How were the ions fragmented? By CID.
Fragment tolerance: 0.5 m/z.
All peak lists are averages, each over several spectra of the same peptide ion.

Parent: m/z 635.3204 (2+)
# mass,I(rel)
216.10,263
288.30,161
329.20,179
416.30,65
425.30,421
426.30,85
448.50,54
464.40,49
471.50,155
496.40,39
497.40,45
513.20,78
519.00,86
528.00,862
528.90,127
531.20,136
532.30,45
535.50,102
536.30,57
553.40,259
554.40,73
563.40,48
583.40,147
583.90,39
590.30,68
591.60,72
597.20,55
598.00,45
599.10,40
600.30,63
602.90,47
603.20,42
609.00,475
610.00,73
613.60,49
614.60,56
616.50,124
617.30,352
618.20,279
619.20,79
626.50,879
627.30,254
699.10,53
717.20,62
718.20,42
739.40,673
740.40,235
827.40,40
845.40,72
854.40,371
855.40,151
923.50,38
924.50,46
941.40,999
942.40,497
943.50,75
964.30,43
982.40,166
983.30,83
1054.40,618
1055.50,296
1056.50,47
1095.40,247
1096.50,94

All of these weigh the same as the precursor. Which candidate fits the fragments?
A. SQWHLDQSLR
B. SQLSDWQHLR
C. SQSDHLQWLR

Pick B, SQLSDWQHLR.

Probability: 0.99
Fragment matches: 216.10 [b2+], 288.30 [y2+], 329.20 [b3+], 416.30 [b4+], 425.30 [y3+], 426.30 [y3+ isotope], 471.50 [y7++], 513.20 [b5-H2O+], 519.00 [y8-H2O++], 528.00 [y8++], 531.20 [b5+], 532.30 [b5+ isotope], 553.40 [y4+], 554.40 [y4+ isotope], 626.50 [parent-H2O++], 717.20 [b6+], 739.40 [y5+], 740.40 [y5+ isotope], 827.40 [b7-H2O+], 845.40 [b7+], 854.40 [y6+], 855.40 [y6+ isotope], 923.50 [y7-H2O+], 924.50 [y7-NH3+], 941.40 [y7+], 942.40 [y7+ isotope], 982.40 [b8+], 983.30 [b8+ isotope], 1054.40 [y8+], 1055.50 [y8+ isotope], 1095.40 [b9+], 1096.50 [b9+ isotope]